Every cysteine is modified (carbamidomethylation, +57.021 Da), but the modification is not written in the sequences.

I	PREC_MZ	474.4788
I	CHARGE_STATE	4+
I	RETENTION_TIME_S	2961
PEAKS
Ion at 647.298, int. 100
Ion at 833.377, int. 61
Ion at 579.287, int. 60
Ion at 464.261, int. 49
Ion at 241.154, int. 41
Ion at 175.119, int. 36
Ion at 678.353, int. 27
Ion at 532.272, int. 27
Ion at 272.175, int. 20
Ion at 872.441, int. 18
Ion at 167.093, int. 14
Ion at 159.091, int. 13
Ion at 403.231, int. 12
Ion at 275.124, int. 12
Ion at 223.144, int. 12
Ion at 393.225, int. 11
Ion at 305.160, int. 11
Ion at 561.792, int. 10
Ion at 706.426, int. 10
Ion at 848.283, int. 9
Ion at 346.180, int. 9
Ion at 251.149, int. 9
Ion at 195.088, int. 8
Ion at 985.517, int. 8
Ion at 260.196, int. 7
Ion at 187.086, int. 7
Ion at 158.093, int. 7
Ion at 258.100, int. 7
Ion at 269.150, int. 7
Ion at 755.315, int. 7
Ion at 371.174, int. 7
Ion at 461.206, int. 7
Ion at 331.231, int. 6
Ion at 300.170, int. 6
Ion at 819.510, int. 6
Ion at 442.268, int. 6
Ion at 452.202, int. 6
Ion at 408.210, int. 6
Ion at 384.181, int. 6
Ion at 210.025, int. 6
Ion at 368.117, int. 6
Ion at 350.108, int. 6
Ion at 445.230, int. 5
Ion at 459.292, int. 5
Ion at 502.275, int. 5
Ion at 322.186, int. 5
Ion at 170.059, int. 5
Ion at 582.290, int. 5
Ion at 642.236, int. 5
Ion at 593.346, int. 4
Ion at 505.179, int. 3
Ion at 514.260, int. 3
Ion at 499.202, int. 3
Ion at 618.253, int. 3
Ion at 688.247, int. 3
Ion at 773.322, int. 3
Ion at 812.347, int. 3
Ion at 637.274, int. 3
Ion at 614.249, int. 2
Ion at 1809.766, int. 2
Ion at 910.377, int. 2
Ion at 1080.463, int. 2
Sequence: [+26.0157]-ELDDHHHLGHVDAAFR (85%)
PTMs: an acetaldehyde adduct on the N-terminus
Calculated mass: 1893.8870 Da
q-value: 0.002
Precursor neutral mass: 1893.886 Da
Fragment matches: 175.12 [y1]; 322.19 [y2]; 393.23 [y3]; 464.26 [y4]; 579.29 [y5]; 678.35 [y6]; 408.21 [y7(2+)]; 872.44 [y8]; 985.52 [y9]; 561.79 [y10(2+)]; 269.15 [b2]; 499.20 [b4]; 773.32 [b6]; 910.38 [b7]; 158.09 [y1-NH3]; 305.16 [y2-NH3]; 618.25 [b5-H2O]; 755.32 [b6-H2O]; 241.15 [a2]; 167.09 [int GH-CO]; 195.09 [int GH]; 251.15 [int HL]; 275.12 [int HH]; 368.12 [int DDH]; 445.23 [int HHLG]; 505.18 [int DDHH]

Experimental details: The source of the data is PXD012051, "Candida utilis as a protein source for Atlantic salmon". Species of origin: Salmo salar. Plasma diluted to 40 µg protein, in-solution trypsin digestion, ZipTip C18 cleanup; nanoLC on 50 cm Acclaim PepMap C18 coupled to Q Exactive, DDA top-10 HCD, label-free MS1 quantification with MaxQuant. Sample conditions: material: blood plasma. Cleaved with trypsin. The instrument was Q Exactive.